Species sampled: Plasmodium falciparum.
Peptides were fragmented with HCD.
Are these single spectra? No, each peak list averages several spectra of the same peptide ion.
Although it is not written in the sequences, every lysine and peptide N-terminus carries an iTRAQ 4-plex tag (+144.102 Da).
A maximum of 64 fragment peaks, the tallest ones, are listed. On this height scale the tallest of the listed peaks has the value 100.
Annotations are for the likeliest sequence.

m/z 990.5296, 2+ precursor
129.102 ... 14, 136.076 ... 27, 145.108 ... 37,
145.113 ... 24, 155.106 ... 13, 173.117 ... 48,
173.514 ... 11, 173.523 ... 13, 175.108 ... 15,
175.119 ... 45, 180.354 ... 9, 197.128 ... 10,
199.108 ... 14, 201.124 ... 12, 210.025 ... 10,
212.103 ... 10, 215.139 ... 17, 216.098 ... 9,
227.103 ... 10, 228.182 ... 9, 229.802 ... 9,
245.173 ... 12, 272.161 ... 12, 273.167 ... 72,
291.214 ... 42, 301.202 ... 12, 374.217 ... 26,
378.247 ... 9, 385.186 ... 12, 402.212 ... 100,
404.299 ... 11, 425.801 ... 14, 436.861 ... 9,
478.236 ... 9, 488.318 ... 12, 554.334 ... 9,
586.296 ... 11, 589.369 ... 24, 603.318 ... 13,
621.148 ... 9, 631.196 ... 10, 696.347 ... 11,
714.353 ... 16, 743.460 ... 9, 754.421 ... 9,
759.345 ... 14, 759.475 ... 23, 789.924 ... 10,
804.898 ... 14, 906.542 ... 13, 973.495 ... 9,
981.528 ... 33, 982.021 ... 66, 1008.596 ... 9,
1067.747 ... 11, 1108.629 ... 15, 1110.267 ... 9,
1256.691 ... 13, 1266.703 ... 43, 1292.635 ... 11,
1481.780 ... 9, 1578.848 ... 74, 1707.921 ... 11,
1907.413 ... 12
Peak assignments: 145.11 [whole tag]; 175.12 [y1]; 199.11 [int(EP-CO)]; 201.12 [int(VT)]; 216.10 [int(SQ)]; 227.10 [int(EP)]; 245.17 [a1]; 272.16 [int(AVT)]; 273.17 [b1]; 374.22 [a2]; 385.19 [b2-NH3]; 402.21 [b2]; 488.32 [y4]; 586.30 [b4]; 589.37 [y5]; 696.35 [b5-H2O]; 714.35 [b5]; 759.48 [y7]; 789.92 [y15++]; 906.54 [y8]; 981.53 [prec-H2O++]; 982.02 [prec-NH3++]; 1108.63 [y10]; 1266.70 [y12]; 1292.64 [b11]; 1481.78 [y14]; 1578.85 [y15]; 1707.92 [y16]
Peptide matches:
#1 QEPSQGTTTFAVTSILR - 99%
Calculated monoisotopic mass: 1979.0446 Da; Matched intensity: 60%